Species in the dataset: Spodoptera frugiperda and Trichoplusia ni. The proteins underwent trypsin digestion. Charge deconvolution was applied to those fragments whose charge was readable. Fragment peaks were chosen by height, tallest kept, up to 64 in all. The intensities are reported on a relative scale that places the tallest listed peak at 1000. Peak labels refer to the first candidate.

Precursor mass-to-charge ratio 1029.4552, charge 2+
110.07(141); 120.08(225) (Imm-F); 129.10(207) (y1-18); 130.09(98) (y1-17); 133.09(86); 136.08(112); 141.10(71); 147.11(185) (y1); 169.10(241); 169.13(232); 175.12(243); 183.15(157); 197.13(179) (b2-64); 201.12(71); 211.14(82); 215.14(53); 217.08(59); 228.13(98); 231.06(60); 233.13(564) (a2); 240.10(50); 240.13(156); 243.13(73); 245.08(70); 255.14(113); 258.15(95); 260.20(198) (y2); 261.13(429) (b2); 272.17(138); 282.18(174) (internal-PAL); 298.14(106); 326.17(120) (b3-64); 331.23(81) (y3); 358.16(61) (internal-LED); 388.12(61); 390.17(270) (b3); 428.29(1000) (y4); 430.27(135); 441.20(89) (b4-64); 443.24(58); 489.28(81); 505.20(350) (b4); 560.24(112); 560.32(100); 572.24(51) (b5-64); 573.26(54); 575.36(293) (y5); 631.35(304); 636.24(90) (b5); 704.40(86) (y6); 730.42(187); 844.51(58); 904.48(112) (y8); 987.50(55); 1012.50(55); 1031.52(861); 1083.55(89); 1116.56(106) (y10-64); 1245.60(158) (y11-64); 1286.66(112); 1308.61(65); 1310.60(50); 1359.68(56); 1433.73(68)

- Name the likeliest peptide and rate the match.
  M(ox)LEDMLEEM(ox)AEEFPALK (probable)